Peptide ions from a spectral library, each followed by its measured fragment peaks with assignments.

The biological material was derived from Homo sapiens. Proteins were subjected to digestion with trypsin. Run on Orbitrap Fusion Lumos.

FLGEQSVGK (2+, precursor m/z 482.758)
101.071 4 Imm-Q
102.055 2 Imm-E
104.052 2
110.071 10
110.079 2
120.080 100 Imm-F
122.419 2
128.788 2
129.102 12 y1-H2O
130.085 3 y1-NH3
133.042 3
136.075 9
141.102 2
147.112 7 y1
147.125 2
149.075 2
149.107 2
149.126 11
149.133 21
149.175 4
171.149 2
175.118 7
177.101 8
178.216 2
183.113 3
185.164 4
186.123 3 y2-H2O
187.071 5
190.055 2
198.087 4
199.145 4
199.180 69
201.123 9
202.081 3
204.134 14 y2
207.113 3
209.091 3
213.160 3
227.175 20
228.133 4
229.119 3
233.164 60 a2
234.493 3
242.150 5
243.133 5
256.165 5
257.583 3
261.161 7 b2
267.207 3
270.148 3
270.182 8
271.099 5
271.128 32
277.116 3
280.110 5
284.167 3
285.913 3
296.195 3
297.155 8
303.202 7 y3
306.159 6
310.176 12
311.173 3
315.131 5 internal GEQ
315.167 14 y6-H2O(2+)
320.668 3
325.191 3
355.161 4
368.018 3
369.253 6
384.150 6
384.212 13
390.233 10 y4
402.160 4 internal GEQS
410.241 6
421.188 3
423.264 3
428.256 5
437.204 3
478.230 3
501.265 4 y5-NH3
510.293 5
518.291 5 y5
534.263 4
538.273 10
571.332 4
624.334 15
647.336 5 y6
669.305 5
686.349 6 y7-H2O
704.226 4
704.356 65 y7
737.417 60
739.407 7
817.435 9 y8
834.409 4
850.496 9
Match confidence: very strong, 99%

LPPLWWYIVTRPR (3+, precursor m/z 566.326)
140.836 2
159.091 6 Imm-W
159.723 2
175.119 3 y1
178.189 2
178.222 3
183.149 23 a2
200.409 3
211.143 16 b2
220.676 3
226.118 3
252.069 2
272.172 4 y2
308.198 4 b3
369.446 3
398.225 3
452.769 4 y7(2+)
496.282 7 y11(3+)
528.633 35 y12(3+)
528.968 38 y12(3+) isotope
545.810 9 y8(2+)
628.388 4 y5
638.851 21 y9(2+)
695.392 15 y10(2+)
724.447 3 y6-NH3
743.449 4
743.919 100 y11(2+)
792.442 11 y12(2+)
1090.616 6 y8
1259.653 4
Match confidence: very strong, 99%